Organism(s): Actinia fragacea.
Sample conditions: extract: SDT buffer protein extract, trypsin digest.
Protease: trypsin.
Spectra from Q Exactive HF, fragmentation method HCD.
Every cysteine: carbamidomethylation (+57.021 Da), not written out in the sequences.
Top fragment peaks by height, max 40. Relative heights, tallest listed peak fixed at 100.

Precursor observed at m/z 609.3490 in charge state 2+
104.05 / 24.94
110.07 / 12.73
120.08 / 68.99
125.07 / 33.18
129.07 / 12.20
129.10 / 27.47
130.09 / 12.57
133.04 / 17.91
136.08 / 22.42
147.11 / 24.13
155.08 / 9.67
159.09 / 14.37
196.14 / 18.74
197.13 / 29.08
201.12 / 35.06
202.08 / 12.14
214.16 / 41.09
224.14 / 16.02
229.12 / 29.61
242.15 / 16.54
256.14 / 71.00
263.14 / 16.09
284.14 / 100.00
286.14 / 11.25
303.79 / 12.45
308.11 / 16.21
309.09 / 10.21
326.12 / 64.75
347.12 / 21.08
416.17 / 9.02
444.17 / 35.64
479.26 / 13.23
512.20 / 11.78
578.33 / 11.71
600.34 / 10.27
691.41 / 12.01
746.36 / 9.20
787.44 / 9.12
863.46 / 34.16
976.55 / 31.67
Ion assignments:
- 147.11: y1 +K
- 479.26: y4 +NAF
- 578.33: y5 +V
- 691.41: y6 +I
- 863.46: y8 +GD
- 976.55: y9 +L
- 242.15: b2 +QI
- 129.10: y1-H2O
- 130.09: y1-NH3
- 224.14: b2-H2O
- 214.16: a2
- 600.34: prec-H2O++
- 286.14: int(LGD)
- 120.08: F immonium
Peptide: QILGDIVNAFK
Posterior probability: 99%
Molecular formula: C56H92N14O16; Calculated monoisotopic mass: 1216.6816 Da; Matched intensity: 33%; Cleavages seen: 6 of 10; Measured neutral mass: 1216.683 Da; Order not fixed by the main ion series: Q1-I2, G4-D5, N8-F10